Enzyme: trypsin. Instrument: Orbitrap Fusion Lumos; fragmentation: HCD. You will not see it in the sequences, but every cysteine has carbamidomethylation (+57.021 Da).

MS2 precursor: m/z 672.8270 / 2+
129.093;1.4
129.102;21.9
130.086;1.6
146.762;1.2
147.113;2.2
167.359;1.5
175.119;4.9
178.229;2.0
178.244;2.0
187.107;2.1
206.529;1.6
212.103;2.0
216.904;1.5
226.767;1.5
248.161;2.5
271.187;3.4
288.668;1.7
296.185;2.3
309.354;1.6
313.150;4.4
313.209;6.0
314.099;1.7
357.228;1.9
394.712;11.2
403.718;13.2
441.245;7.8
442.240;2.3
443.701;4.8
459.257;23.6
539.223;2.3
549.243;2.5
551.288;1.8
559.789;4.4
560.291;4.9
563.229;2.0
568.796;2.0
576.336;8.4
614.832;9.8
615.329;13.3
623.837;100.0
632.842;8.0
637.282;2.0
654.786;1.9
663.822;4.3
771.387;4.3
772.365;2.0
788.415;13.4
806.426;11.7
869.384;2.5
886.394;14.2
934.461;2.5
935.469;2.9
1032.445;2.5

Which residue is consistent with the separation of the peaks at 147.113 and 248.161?
The gap is 101.048, which matches threonine (T), residue mass 101.048.

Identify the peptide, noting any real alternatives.
RRPPS(ph)PDPNTK (99%)

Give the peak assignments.
y_1-H2O: 129.102
y_1-NH3: 130.086
y_1: 147.113
int. PN: 212.103
y_2: 248.161
b_5-H3PO4^2: 288.668
b_2-NH3: 296.185
int. PNT: 313.150
b_2: 313.209
b_7-H3PO4^2: 394.712
y_4-H2O: 441.245
b_7^2: 443.701
y_4: 459.257
b_9^2: 549.243
b_5-H3PO4: 576.336
parent-H3PO4^2: 623.837
parent-H2O^2: 663.822
b_7-H3PO4: 788.415
b_7: 886.394
y_9-H3PO4: 934.461
y_9-H3PO4+i: 935.469
y_9: 1032.445

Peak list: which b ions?
b2, b7 and b9.

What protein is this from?
Spectrin beta chain, non-erythrocytic 1 (Sptbn1, Q62261), residues 2098 to 2108.

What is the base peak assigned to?
Peak m/z 623.837 -> parent-H3PO4^2: the whole peptide after loss of phosphoric acid.

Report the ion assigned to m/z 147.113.
For m/z 147.113, the assignment is y_1: the last residue (K), charge 1+.